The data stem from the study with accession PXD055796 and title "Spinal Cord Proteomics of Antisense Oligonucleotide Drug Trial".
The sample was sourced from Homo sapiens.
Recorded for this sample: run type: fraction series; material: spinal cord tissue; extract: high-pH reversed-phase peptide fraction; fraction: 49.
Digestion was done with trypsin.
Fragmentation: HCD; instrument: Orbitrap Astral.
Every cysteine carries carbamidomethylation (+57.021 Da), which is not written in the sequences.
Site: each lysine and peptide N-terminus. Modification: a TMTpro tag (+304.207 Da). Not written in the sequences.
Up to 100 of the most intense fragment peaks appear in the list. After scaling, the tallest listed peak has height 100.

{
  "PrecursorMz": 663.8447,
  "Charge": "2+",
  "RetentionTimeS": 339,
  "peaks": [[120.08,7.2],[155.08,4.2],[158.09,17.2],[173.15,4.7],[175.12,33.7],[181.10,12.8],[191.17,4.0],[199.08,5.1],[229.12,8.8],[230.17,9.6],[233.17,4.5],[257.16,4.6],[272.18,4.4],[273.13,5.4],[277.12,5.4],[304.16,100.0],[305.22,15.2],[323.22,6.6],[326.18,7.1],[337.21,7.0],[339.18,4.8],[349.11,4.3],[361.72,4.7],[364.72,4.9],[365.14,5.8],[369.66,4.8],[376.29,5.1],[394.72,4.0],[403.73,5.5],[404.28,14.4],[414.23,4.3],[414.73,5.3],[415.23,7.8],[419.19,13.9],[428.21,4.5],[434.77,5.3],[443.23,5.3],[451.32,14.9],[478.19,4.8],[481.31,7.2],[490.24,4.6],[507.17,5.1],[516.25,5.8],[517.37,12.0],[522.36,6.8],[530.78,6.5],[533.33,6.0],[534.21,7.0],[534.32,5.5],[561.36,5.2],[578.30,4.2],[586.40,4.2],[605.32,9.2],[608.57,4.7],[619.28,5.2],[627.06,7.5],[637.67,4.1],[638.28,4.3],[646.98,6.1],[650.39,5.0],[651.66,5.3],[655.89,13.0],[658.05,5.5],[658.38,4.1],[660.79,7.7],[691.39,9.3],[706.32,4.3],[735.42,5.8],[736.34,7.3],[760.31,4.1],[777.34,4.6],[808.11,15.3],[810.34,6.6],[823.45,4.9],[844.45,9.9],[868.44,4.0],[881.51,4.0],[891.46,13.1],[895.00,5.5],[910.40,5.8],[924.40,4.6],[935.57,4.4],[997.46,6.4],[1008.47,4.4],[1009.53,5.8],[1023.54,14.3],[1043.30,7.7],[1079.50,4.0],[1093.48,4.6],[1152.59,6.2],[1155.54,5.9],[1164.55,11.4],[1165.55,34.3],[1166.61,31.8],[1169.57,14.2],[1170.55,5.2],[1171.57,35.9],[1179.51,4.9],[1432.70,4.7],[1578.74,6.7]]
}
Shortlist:
  VLFEDDER - confident, 99%
Modifications: only the fixed ones
Monoisotopic mass: 1325.6788 Da
Error: -3.0 ppm
Explained intensity: 28%
Cleavages seen: 6 of 7
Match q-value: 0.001
Source protein: Brefeldin A-inhibited guanine nucleotide-exchange protein 3 (ARFGEF3, Q5TH69)
Position in protein: 1840-1847
Species: Homo sapiens
Neutral mass: 1325.675 Da
Residues the ladder does not order: F3-E4
Peak identities: 304.16 (y2), 175.12 (y1), 158.09 (y1-NH3), 404.28 (b1), 1023.54 (b6), 419.19 (y3), 517.37 (b2), 120.08 (imm. F), 534.21 (y4), 810.34 (y6), 1152.59 (b7), 507.17 (int(FEDD)), 376.29 (a1)